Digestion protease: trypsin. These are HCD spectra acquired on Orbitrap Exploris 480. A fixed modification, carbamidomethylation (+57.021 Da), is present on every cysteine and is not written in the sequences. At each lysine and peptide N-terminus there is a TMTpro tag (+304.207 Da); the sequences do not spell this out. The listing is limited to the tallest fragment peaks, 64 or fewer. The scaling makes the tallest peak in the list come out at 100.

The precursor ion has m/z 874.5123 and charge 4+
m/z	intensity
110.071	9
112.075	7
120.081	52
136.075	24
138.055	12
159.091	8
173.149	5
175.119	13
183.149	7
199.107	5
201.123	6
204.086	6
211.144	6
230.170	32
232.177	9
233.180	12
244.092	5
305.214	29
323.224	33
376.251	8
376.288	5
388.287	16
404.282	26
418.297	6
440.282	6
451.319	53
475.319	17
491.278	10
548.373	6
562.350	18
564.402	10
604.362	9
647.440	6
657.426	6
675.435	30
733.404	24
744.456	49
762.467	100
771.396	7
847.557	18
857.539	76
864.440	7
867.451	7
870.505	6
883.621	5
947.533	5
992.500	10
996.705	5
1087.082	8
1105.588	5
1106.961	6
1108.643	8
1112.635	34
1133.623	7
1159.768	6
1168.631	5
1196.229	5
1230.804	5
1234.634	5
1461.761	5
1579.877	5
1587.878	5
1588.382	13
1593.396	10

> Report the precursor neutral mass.
Neutral mass = 4 × (m/z − 1.00728) = 3494.020 Da.

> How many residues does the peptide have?
It has 19 residues.

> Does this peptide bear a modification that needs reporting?
None.

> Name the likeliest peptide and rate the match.
ADLEMQIENLKEELAYLKK (prob. 99%)

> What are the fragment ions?
immonium Y 136.075, whole tag 305.214, b1 376.251, y1 451.319, b2 491.278, b3 604.362, b4 733.404, b5 864.440, y2 883.621, b11^2 947.533, b6 992.500, y3 996.705, b7 1105.588, y4 1159.768, b15^2 1168.631, y5 1230.804, b8 1234.634, b10 1461.761

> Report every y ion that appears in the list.
y1, y2, y3, y4 and y5.